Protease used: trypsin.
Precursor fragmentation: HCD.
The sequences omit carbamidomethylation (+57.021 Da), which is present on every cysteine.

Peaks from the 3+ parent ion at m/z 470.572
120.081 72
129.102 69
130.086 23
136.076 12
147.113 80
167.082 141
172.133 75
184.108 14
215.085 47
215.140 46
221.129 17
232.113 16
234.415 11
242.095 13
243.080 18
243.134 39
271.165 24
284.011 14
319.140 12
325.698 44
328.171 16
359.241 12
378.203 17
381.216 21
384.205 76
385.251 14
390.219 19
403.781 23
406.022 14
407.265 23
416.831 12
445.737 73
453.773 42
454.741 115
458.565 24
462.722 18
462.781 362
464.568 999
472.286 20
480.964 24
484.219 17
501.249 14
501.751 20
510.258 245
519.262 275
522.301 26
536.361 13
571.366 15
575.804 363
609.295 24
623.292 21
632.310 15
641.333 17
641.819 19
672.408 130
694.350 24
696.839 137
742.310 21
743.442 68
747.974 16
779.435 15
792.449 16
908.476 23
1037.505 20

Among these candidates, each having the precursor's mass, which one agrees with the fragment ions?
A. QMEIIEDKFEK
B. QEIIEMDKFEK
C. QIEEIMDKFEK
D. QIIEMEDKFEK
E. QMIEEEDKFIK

E; QMIEEEDKFIK.

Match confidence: 0.99
Peak assignments: 147.113 y1; 407.265 y3; 325.698 y5^2; 779.435 y6; 390.219 y6^2; 908.476 y7; 454.741 y7^2; 519.262 y8^2; 575.804 y9^2; 384.205 y9^3; 641.333 y10^2; 129.102 y1-H2O; 130.086 y1-NH3; 381.216 y6-H2O^2; 445.737 y7-H2O^2; 510.258 y8-H2O^2; 242.095 b2-H2O; 243.080 b2-NH3; 484.219 b4-H2O; 742.310 b6-H2O; 623.292 b10-H2O^2; 232.113 a2; 464.568 prec-H2O^3; 215.140 internal IE-CO; 243.134 internal IE; 120.081 imm(F)